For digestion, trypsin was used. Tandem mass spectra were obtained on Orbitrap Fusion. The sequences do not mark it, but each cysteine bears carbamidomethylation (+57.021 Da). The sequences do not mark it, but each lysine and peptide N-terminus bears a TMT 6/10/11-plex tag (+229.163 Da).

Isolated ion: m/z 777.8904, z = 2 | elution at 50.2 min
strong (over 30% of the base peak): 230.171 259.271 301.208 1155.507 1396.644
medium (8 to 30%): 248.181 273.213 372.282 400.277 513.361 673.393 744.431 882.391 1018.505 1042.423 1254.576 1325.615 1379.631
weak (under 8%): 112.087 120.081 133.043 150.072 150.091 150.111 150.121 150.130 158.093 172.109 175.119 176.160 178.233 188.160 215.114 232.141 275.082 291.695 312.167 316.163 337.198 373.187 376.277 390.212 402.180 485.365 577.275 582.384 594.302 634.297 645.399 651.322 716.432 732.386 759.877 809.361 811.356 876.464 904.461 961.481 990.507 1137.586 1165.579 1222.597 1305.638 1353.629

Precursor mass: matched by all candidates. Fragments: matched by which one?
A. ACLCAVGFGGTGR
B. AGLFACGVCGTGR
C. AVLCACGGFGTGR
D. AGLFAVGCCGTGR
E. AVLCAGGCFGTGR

Final answer: C, AVLCACGGFGTGR. Matched fragment ions of the b and y series: 11 for A, 7 for B, 20 for C, 7 for D and 16 for E.

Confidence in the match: 99%
Marked peaks:
R-NH3 immonium: 112.087
F immonium: 120.081
C(cam) immonium: 133.043
y(1)-NH3: 158.093
y(1): 175.119
y(2)-NH3: 215.114
tag ion: 230.171
y(2): 232.141
a(1): 273.213
CGG internal: 275.082
b(1): 301.208
y(3)-NH3: 316.163
a(2): 372.282
y(4)-NH3: 373.187
y(4): 390.212
b(2): 400.277
a(3): 485.365
b(3): 513.361
y(6)-NH3: 577.275
y(6): 594.302
y(7)-NH3: 634.297
a(4): 645.399
y(7): 651.322
b(4): 673.393
a(5): 716.432
b(5): 744.431
y(8): 811.356
a(6): 876.464
y(9): 882.391
b(6): 904.461
b(7): 961.481
a(8): 990.507
b(8): 1018.505
y(10): 1042.423
a(9): 1137.586
y(11): 1155.507
b(9): 1165.579
b(10): 1222.597
y(12): 1254.576
b(11)-H2O: 1305.638